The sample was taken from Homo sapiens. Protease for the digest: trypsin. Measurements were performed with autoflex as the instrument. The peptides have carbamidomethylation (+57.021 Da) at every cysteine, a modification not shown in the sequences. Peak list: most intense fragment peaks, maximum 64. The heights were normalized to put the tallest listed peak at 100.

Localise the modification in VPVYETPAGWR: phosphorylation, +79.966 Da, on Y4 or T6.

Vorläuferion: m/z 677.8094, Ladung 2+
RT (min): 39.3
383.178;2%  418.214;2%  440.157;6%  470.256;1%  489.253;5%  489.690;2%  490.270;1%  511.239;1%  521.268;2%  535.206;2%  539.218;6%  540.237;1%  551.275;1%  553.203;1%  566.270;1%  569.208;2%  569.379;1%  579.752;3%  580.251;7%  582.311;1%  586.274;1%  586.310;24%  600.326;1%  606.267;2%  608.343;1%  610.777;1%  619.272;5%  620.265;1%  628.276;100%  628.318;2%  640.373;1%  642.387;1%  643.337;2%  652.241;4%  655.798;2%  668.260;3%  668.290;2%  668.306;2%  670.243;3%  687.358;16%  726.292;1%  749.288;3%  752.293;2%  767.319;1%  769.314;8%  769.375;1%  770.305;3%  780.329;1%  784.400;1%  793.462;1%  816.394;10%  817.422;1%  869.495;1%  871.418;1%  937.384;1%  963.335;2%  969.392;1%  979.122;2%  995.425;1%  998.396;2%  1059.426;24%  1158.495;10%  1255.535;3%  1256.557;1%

Y4, not T6, is consistent with b4 at 539.218, y6 at 687.358 and y7 at 816.394. The modified residue is Y4: VPVY(ph)ETPAGWR.

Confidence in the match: 0.99
Annotated peaks: 628.28 [y10(2+)]; 1059.43 [y8]; 586.31 [y5]; 687.36 [y6]; 1158.50 [y9]; 816.39 [y7]; 769.31 [b6]; 539.22 [b4]; 440.16 [PVY(ph) internal]; 619.27 [y10-18(2+)]; 489.25 [y4]; 670.24 [PVY(ph)ET internal]; 668.26 [b5]; 579.75 [y9(2+)]; 1255.54 [y10]; 418.21 [y3]; 937.38 [b8]